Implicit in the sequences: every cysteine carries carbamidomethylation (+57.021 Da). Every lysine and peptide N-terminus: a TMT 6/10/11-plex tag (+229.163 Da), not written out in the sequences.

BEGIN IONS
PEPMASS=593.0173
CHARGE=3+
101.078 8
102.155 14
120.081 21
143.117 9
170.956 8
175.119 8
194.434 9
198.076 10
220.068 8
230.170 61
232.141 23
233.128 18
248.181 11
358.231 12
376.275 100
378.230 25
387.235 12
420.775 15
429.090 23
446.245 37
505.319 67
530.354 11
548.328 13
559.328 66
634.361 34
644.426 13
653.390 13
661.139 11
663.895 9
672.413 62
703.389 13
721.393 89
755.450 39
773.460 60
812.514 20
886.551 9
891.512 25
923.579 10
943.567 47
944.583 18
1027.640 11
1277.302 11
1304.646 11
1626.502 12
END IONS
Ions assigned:
376.275,y1 +K
505.319,y2 +E
634.361,y3 +E
721.393,y4 +S
446.245,b2 +TD
559.328,b3 +L
672.413,b4 +L
773.460,b5 +T
886.551,b6 +L
943.567,b7 +G
703.389,y4-H2O
755.450,b5-H2O
230.170,cleaved tag
Sequence: TDLLTLGLSEEK (0.99)
Mods: only the fixed ones
Theoretical neutral mass: 1776.0286 Da
Precursor error: +0.8 ppm
Bonds covered: 10 of 11
Protein match: COMM domain containing 7 (Commd7, A0ABK0LV51)
Protein's organism: Rattus norvegicus
Neutral mass: 1776.030 Da
Residues whose order the peaks leave open: T1-D2

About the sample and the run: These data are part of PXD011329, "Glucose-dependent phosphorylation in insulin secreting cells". The biological material was derived from Rattus norvegicus. Protein cleavage by trypsin. Spectra from LTQ Orbitrap Elite.